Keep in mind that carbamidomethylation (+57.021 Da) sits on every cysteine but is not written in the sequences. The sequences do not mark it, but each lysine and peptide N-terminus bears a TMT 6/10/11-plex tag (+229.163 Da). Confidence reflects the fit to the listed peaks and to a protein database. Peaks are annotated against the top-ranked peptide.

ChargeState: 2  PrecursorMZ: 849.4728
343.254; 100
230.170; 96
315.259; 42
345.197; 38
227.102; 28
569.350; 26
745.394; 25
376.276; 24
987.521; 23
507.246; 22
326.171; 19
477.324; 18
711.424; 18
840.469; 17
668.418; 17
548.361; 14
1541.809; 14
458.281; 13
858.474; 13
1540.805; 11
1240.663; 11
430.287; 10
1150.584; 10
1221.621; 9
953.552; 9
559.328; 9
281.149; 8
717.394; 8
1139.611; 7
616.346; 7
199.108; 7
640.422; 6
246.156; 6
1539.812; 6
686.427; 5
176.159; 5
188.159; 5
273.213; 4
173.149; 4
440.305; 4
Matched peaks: 376.276 = y1, 477.324 = y2, 548.361 = y3, 711.424 = y4, 840.469 = y5, 953.552 = y6, 1139.611 = y8, 1240.663 = y9, 345.197 = b1, 458.281 = b2, 559.328 = b3, 616.346 = b4, 745.394 = b5, 858.474 = b6, 987.521 = b7, 1150.584 = b8, 1221.621 = b9, 430.287 = a2, 717.394 = a5, 230.170 = tag ion
Proposed sequence: DITGELEYATK [fairly high, 85%]; alternatively DLTGELEYATK [very low, 15%]
Molecular formula: C70[13C]8H126N14[15N]2O25; Precursor error: +1.3 ppm; Intensity explained: 53%; Cleavages seen: 10 of 10; Neutral mass: 1696.931 Da

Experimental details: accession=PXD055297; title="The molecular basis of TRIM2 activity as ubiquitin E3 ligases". Organisms in this study: Homo sapiens and Mus musculus. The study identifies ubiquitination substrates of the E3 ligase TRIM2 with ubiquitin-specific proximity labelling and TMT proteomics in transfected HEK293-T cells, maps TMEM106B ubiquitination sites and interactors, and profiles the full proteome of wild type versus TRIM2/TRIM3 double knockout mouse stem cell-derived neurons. Sample details: method: TMT isobaric labelling, high pH reversed-phase fractionation, nanoLC-MS/MS DDA; fraction: fraction 10. The digesting enzyme was trypsin. How were the ions fragmented? By HCD.